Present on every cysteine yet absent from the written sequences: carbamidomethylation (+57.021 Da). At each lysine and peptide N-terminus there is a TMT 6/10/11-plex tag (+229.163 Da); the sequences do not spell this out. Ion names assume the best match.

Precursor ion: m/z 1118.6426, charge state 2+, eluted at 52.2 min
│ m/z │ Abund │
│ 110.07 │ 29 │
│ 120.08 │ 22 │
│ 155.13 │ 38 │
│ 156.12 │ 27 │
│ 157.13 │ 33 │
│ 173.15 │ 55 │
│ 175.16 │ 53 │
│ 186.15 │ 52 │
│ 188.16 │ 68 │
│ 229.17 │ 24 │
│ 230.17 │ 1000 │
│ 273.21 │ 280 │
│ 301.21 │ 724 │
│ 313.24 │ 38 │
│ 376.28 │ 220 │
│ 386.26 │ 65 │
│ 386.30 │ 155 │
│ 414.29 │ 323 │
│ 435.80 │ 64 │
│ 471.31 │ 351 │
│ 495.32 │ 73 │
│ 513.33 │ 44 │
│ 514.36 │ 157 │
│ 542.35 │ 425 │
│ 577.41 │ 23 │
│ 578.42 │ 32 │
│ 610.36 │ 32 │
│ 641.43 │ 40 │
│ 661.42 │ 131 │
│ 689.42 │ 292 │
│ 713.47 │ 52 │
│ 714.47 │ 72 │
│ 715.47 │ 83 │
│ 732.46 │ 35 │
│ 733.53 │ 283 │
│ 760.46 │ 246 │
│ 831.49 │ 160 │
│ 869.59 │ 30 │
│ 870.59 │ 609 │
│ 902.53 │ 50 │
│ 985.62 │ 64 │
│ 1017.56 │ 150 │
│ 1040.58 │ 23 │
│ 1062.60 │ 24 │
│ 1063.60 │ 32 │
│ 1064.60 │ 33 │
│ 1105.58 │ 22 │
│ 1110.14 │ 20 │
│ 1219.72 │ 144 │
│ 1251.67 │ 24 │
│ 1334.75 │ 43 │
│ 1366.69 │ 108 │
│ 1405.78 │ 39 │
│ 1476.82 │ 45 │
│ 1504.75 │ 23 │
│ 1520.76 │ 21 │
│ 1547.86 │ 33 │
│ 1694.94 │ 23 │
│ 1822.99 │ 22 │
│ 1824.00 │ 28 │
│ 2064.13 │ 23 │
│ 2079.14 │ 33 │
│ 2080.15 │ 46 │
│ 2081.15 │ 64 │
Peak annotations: 376.28 is y1, 733.53 is y2, 870.59 is y3, 985.62 is y4, 1219.72 is y6, 1334.75 is y7, 1405.78 is y8, 1476.82 is y9, 1547.86 is y10, 1694.94 is y11, 1822.99 is y13, 301.21 is b1, 414.29 is b2, 471.31 is b3, 542.35 is b4, 689.42 is b5, 760.46 is b6, 831.49 is b7, 902.53 is b8, 1017.56 is b9, 1251.67 is b11, 1366.69 is b12, 273.21 is a1, 386.30 is a2, 514.36 is a4, 661.42 is a5, 732.46 is a6, 495.32 is internal-HK, 110.07 is immonium H, 120.08 is immonium F, 230.17 is intact tag, 1824.00 is y13 isotope
Match: AIGAFAAADSFDHKK 99%
Modifications: only the fixed ones
Precursor mass error: +3.8 ppm
Explained intensity: 83%
Cleavages seen: 13 of 14
From protein: Parvalbumin alpha (Pvalb, P32848)
Protein positions: 15-29
Species: Mus musculus

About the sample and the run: The sample was sourced from Mus musculus. Conditions of this sample: material: skeletal muscle. Proteolysis: trypsin. Spectra were acquired on Q Exactive HF.